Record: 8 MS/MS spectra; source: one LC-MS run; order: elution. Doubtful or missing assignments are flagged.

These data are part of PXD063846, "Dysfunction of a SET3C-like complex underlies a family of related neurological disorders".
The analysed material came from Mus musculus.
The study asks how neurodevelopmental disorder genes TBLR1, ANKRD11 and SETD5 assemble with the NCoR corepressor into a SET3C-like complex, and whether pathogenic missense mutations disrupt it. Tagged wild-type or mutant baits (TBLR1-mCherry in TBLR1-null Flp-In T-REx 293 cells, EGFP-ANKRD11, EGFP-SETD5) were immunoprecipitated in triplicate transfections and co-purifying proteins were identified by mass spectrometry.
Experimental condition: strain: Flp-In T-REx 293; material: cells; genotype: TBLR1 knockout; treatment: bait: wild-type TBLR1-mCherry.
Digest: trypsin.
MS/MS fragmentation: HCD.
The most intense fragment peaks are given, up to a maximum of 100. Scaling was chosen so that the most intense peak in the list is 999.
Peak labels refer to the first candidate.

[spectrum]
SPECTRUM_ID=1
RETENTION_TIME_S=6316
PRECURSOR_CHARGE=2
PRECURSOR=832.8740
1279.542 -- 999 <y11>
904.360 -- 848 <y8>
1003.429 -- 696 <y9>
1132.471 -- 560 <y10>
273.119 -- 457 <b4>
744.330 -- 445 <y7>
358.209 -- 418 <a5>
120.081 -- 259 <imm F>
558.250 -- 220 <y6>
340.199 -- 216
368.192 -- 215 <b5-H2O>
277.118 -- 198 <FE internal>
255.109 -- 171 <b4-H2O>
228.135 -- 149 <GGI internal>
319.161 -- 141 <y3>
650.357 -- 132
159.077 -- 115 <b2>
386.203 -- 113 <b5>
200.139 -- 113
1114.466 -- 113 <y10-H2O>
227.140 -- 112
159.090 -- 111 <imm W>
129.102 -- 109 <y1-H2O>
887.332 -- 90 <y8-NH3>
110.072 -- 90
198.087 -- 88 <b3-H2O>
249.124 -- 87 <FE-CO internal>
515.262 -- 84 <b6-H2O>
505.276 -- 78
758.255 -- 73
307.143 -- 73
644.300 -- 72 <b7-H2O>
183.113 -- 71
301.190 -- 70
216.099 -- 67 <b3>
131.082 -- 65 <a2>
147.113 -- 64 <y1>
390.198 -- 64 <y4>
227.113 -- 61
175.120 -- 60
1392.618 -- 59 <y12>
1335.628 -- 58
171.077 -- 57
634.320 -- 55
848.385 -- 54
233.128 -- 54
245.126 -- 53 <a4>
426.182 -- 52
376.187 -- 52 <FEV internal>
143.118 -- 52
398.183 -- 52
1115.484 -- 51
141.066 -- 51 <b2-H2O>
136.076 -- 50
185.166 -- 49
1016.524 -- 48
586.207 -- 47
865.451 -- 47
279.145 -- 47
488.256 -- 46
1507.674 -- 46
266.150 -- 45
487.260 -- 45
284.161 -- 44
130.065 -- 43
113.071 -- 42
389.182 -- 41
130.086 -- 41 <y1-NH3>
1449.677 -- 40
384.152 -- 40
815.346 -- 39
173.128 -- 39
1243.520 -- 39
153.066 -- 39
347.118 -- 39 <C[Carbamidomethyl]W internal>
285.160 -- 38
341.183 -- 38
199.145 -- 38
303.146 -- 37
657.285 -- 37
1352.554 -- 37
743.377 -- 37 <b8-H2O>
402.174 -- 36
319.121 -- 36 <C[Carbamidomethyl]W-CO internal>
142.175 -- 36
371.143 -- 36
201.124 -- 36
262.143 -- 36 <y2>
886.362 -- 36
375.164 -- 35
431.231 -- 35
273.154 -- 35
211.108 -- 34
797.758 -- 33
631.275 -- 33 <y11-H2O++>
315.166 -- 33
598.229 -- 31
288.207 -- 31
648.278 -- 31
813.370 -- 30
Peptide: GTGGIFEVC[Carbamidomethyl]WN[Ammonia-loss]AAGDK (75%) / none of these (25%)

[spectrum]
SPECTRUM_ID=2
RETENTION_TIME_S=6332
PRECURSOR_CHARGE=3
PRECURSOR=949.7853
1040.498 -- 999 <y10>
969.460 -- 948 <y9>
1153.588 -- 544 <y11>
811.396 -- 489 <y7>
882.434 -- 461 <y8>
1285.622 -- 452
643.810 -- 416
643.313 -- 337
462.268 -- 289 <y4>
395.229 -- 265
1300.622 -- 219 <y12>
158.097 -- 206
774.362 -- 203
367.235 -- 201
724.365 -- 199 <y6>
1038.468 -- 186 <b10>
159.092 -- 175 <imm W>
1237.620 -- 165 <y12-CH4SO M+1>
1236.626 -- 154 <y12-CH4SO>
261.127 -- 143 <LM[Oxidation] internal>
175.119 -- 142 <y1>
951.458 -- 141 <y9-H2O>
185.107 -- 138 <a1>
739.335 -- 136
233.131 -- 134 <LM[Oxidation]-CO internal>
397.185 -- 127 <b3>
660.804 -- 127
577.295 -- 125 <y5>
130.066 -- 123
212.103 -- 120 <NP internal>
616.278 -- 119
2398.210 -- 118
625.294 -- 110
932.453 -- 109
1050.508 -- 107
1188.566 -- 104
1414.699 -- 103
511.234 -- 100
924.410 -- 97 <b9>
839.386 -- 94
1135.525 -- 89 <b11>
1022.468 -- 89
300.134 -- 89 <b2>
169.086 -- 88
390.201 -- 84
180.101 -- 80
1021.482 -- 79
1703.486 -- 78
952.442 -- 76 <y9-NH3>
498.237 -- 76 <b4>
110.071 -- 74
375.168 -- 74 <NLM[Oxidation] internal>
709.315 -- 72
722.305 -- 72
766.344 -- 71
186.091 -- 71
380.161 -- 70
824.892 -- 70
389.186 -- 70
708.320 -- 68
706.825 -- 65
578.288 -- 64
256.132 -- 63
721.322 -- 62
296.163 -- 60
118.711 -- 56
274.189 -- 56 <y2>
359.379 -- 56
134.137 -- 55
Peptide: [Delta:H(2)C(2)]-WSPTGPGTNNPNANLM[Oxidation]LASASFDSTVR (85%) / none of these (15%)
Bonds covered: 17 of 26

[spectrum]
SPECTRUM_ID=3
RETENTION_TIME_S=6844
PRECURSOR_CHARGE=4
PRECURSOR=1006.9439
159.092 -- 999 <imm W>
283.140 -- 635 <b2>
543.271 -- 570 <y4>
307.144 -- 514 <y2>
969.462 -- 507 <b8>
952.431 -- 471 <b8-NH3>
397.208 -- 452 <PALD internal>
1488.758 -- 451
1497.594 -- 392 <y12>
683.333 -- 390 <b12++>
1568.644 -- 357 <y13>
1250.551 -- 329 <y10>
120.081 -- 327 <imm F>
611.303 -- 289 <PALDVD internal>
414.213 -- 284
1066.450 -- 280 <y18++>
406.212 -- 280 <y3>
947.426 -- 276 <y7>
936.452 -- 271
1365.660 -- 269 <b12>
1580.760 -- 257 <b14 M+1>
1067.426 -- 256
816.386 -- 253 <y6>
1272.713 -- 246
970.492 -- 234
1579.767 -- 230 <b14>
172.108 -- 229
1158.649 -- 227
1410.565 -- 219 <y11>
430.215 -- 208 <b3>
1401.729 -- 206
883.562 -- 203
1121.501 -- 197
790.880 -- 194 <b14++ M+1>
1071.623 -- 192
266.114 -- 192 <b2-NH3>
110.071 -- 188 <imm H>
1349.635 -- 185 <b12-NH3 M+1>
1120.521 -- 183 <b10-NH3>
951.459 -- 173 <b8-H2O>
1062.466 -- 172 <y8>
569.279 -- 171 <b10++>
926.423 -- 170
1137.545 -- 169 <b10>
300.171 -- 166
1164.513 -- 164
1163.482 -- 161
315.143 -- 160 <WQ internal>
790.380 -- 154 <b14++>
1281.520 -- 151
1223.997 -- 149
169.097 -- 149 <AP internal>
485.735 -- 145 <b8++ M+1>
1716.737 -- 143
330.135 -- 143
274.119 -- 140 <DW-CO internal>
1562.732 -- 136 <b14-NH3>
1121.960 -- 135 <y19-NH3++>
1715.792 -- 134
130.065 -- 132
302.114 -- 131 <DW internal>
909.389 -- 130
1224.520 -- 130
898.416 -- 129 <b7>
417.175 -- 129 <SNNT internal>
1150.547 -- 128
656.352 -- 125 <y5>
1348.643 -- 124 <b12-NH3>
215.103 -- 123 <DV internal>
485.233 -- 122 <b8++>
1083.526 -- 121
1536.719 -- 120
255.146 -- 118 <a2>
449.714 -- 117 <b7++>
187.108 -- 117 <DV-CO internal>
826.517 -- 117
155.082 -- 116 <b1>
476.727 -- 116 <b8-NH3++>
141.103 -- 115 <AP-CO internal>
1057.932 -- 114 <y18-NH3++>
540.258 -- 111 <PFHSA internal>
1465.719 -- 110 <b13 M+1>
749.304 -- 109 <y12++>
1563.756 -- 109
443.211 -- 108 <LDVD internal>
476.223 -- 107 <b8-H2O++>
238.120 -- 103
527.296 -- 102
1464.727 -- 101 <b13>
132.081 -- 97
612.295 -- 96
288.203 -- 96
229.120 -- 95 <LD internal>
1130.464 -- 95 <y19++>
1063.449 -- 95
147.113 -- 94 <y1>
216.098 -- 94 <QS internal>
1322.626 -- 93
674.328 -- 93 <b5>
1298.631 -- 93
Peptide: [Delta:H(2)C(2)]-QQFPFHSAPALDVDWQSNNTFASC[Carbamidomethyl]STDMC[Carbamidomethyl]IHVC[Carbamidomethyl]K (90%)
Bonds covered: 24 of 33

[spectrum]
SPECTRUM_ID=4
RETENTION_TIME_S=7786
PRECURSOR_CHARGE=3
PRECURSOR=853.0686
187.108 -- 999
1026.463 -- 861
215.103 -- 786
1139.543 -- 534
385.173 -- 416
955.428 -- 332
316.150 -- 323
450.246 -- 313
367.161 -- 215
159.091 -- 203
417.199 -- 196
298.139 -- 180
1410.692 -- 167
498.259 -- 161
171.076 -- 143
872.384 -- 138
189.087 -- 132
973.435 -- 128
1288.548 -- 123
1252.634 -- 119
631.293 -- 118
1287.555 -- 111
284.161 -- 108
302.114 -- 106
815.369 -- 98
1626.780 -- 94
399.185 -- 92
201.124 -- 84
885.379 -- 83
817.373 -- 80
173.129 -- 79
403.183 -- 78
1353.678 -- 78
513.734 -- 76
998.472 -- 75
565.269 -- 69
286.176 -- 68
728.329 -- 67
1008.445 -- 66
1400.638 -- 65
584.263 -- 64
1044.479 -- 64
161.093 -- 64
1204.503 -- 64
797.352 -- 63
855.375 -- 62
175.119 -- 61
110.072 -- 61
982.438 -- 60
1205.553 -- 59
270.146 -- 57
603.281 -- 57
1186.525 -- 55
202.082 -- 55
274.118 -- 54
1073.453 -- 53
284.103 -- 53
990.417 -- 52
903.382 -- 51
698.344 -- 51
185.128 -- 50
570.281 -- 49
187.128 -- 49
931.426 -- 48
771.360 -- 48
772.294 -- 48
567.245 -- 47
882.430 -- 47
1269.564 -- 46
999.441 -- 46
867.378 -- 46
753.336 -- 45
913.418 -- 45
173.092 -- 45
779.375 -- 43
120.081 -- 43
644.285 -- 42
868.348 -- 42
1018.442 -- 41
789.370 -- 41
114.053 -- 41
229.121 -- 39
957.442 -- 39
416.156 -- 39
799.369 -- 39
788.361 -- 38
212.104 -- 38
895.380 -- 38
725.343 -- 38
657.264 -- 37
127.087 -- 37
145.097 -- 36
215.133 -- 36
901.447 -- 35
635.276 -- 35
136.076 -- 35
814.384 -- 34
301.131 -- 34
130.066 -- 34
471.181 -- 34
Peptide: unknown

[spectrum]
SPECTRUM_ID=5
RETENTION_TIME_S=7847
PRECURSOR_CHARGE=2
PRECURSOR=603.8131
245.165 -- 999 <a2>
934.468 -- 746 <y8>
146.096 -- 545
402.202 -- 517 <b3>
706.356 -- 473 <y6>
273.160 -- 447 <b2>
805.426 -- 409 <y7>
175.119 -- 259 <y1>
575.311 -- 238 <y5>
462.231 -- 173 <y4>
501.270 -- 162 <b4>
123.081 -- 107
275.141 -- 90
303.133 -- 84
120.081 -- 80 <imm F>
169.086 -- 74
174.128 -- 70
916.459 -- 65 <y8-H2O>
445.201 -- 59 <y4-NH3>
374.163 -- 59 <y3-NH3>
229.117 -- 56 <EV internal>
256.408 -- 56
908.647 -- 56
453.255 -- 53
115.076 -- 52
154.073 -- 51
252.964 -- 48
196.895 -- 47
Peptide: [Delta:H(2)C(2)]-VFEVMLATDR (85%) / none of these (15%)
Bonds covered: 6 of 9

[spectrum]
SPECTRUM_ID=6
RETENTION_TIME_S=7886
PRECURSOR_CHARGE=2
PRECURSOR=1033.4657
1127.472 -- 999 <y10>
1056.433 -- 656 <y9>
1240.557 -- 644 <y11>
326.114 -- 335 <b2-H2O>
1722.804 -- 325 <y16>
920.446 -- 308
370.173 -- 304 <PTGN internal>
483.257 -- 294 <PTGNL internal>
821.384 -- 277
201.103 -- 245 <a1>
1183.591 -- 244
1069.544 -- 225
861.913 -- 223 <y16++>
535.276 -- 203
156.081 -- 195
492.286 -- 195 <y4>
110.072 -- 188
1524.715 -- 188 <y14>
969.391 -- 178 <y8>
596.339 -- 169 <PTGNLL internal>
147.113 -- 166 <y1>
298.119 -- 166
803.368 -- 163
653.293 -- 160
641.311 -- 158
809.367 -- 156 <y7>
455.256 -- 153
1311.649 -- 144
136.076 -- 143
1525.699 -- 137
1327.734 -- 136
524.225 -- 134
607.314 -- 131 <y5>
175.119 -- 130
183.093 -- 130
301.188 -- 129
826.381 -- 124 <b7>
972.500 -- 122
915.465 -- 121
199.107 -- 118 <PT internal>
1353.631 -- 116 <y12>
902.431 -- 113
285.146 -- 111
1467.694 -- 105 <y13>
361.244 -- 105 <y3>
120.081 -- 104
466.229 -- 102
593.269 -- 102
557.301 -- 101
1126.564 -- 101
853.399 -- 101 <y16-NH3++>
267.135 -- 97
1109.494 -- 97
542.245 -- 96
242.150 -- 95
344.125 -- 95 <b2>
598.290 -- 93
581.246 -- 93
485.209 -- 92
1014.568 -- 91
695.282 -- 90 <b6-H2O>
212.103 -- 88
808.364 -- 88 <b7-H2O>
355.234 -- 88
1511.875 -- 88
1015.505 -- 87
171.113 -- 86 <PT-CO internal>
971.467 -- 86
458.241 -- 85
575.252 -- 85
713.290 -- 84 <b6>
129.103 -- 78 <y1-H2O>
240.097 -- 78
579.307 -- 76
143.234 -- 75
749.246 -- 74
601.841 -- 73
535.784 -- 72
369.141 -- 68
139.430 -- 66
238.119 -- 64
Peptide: [Acetyl]-WDPTGNLLASC[Carbamidomethyl]SDDMTLK (80%) / none of these (20%)

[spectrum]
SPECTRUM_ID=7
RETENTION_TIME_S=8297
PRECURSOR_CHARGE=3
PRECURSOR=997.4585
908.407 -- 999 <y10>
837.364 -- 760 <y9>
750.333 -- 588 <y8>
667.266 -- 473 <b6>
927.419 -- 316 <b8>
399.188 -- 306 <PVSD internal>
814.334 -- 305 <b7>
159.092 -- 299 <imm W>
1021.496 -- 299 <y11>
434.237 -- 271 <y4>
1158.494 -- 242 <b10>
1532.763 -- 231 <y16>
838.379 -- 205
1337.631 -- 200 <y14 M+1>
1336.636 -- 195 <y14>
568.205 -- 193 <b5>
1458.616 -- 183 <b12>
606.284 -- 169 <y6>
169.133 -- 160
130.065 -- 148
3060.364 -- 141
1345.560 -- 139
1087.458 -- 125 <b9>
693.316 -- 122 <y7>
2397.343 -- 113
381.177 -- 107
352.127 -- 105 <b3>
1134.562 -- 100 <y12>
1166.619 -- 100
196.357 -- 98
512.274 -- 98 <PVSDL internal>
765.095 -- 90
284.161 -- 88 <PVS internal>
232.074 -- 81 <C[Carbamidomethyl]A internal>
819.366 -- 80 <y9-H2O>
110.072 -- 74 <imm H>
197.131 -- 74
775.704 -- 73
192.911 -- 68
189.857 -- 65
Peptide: [Formyl]-GHESEVFIC[Carbamidomethyl]AWNPVSDLLASGSGDSTAR (85%) / none of these (15%)
Bonds covered: 17 of 27

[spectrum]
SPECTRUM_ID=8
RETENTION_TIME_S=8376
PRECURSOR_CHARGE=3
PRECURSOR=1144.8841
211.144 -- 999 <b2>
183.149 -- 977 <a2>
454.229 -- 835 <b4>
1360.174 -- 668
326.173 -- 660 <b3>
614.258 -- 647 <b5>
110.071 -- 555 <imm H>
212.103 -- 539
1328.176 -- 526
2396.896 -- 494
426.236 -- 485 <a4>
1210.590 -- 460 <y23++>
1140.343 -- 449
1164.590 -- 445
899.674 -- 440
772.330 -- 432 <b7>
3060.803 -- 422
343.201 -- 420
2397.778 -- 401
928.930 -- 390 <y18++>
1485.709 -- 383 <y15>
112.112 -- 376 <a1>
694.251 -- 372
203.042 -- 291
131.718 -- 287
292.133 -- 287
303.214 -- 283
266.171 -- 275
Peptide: [Delta:H(2)C(2)]-LADQC[Carbamidomethyl]TGLQGFLVFHSFGGGTGSGFTSLLM[Oxidation]ER (40%) / none of these (60%)